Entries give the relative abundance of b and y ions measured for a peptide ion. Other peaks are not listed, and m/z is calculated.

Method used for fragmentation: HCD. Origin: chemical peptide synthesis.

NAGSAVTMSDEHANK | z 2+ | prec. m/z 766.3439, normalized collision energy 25
186.0873;178 [b2], 330.1408;124 [b4], 500.2463;133 [b6], 566.2586;97 [y10^2+], 673.8039;354 [y13^2+], 709.3224;116 [y14^2+], 800.3533;157 [y7], 931.3938;351 [y8], 1032.4415;999 [y9], 1131.5099;583 [y10]
1202.5470;382 [y11], 1346.6005;167 [y13]

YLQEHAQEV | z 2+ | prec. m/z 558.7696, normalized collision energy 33
118.0863;724 [y1], 247.1288;153 [y2], 277.1547;885 [b2], 336.1610;62 [b5^2+], 375.1874;83 [y3], 405.2133;197 [b3], 435.7089;126 [b7^2+], 446.2245;59 [y4], 477.2380;46 [y8^2+], 500.2302;92 [b8^2+]
534.2559;110 [b4], 583.2834;758 [y5], 671.3148;371 [b5], 712.3260;331 [y6], 742.3519;699 [b6], 840.3846;999 [y7], 870.4105;772 [b7], 953.4687;651 [y8], 999.4531;471 [b8]

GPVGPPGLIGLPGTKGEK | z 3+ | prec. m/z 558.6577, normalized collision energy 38
147.1128;185 [y1], 155.0815;441 [b2], 254.1499;80 [b3], 311.1714;56 [b4], 333.1768;120 [y3], 358.7005;398 [y7^2+], 408.2242;62 [b5], 461.2718;97 [y4], 562.2984;330 [b7], 619.3409;182 [y6]
675.3824;455 [b8], 682.4008;172 [y14^2+], 716.3937;999 [y7], 788.4665;61 [b9], 829.4778;50 [y8], 845.4880;223 [b10], 886.4993;261 [y9], 999.5833;113 [y10], 1266.7416;83 [y13]

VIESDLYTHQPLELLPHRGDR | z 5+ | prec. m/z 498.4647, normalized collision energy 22
175.1190;77 [y1], 213.1598;314 [b2], 246.4649;58 [y6^3+], 284.1596;23 [y7^3+], 321.8543;39 [y8^3+], 342.2024;65 [b3], 369.1937;982 [y6^2+], 425.7357;182 [y7^2+], 434.9141;52 [y11^3+], 482.2778;503 [y8^2+]
523.2866;128 [y13^3+], 544.2613;238 [b5], 546.7991;999 [y9^2+], 556.9691;596 [y14^3+], 593.7906;268 [b10^2+], 603.3411;111 [y10^2+], 611.3236;975 [y15^3+], 642.3170;61 [b11^2+], 649.0182;127 [y16^3+], 651.8675;202 [y11^2+]
657.3454;96 [b6], 687.3606;95 [y17^3+], 698.8590;65 [b12^2+], 715.8968;64 [y12^2+], 716.3713;158 [y18^3+], 759.3854;41 [y19^3+], 763.3803;139 [b13^2+], 1186.5739;48 [b10]

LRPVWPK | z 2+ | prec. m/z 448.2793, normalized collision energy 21
147.1128;33 [y1], 244.1656;619 [y2], 270.1924;105 [b2], 326.7001;55 [b5^2+], 375.2265;69 [b6^2+], 391.7372;13 [y6^2+], 430.2449;47 [y3], 466.3136;98 [b4], 626.3661;167 [y5], 652.3929;999 [b5]

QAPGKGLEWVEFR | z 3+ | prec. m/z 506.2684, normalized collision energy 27
175.1190;47 [y1], 200.1030;110 [b2], 275.6528;32 [y4^2+], 322.1874;192 [y2], 368.6925;49 [y5^2+], 433.2138;29 [y6^2+], 451.2299;345 [y3], 484.2534;10 [b9^2+], 550.2984;289 [y4], 582.3140;194 [y9^2+]
610.8248;110 [y10^2+], 652.3777;7 [b7], 659.3511;999 [y11^2+], 694.8697;71 [y12^2+], 736.3777;249 [y5], 865.4203;96 [y6], 978.5043;21 [y7], 1035.5258;88 [y8], 1220.6422;6 [y10]

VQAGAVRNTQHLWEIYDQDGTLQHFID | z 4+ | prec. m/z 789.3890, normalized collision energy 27
134.0448;140 [y1], 228.1343;340 [b2], 247.1288;62 [y2], 530.9427;132 [b14^3+], 531.2562;184 [y4], 581.8074;125 [b11^2+], 638.3495;129 [b12^2+], 659.3148;121 [y5], 661.3342;253 [b17^3+], 731.3891;180 [b13^2+]
742.3627;60 [b19^3+], 761.3698;127 [b20^3+], 772.3988;192 [y6], 795.9104;699 [b14^2+], 852.4525;999 [b15^2+], 873.4465;53 [y7], 921.1196;215 [b24^3+], 930.4680;241 [y8], 933.9841;394 [b16^2+], 970.1423;394 [b25^3+]
976.4739;45 [y25^3+], 991.4976;450 [b17^2+], 1007.8370;60 [b26^3+], 1055.5269;124 [b18^2+], 1113.0403;64 [b19^2+]

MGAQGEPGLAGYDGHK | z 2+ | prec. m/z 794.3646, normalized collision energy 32
147.1128;60 [y1], 189.0692;120 [b2], 260.1064;130 [b3], 341.1932;71 [y3], 388.1649;68 [b4], 445.1864;22 [b5], 456.2201;81 [y4], 507.7538;47 [y10^2+], 574.2289;46 [b6], 619.2834;16 [y5]
676.3049;175 [y6], 747.3420;174 [y7], 860.4261;57 [y8], 917.4476;79 [y9], 1014.5003;999 [y10], 1200.5643;218 [y12]

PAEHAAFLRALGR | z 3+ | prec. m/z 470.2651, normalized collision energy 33
169.0972;264 [b2], 175.1190;97 [y1], 232.1404;19 [y2], 298.1397;123 [b3], 416.2616;44 [y4], 416.7612;40 [y7^2+], 435.1987;38 [b4], 452.2798;139 [y8^2+], 487.7983;508 [y9^2+], 506.2358;31 [b5]
556.3278;685 [y10^2+], 589.3275;18 [b11^2+], 620.8491;773 [y11^2+], 656.3677;999 [y12^2+]

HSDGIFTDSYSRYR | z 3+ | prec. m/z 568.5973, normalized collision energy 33
175.1190;90 [y1], 225.0982;221 [b2], 291.1613;11 [y4^2+], 329.1532;6 [b6^2+], 338.1823;32 [y2], 340.1252;35 [b3], 372.6930;10 [y5^2+], 397.1466;24 [b4], 416.2090;686 [y6^2+], 473.7225;27 [y7^2+]
510.2307;96 [b5], 524.2463;29 [y8^2+], 581.3154;13 [y4], 597.7805;120 [y9^2+], 654.3226;32 [y10^2+], 657.2991;49 [b6], 682.8333;659 [y11^2+], 740.3468;459 [y12^2+], 744.3787;14 [y5], 758.3468;7 [b7]
765.3364;11 [b13^2+], 783.8628;999 [y13^2+], 831.4108;56 [y6], 873.3737;48 [b8], 946.4377;12 [y7], 1047.4854;15 [y8], 1194.5538;17 [y9]